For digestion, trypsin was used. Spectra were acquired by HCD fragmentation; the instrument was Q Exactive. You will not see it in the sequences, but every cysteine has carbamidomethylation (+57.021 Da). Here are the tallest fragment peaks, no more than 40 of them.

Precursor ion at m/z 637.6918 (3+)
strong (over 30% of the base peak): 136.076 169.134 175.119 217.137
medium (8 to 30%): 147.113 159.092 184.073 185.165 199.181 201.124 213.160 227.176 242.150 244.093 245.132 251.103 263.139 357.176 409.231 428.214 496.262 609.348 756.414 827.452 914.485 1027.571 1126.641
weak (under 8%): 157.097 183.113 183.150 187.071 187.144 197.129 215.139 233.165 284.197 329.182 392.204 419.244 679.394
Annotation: 175.119 y1, 217.137 a2, 242.150 internal AGL, 244.093 internal DAG, 245.132 b2, 284.197 internal GLI, 357.176 internal DAGL, 392.204 y3-17, 409.231 y3, 496.262 y4, 609.348 y5, 756.414 y6, 827.452 y7, 914.485 y8, 1027.571 y9, 1126.641 y10
Candidate peptides:
  LMADAGLIVLSAFISPHR: 0.99
Mods: none
Molecular formula: C87H143N23O23S
Mass error: +4.6 ppm
Bond coverage: 10 of 17
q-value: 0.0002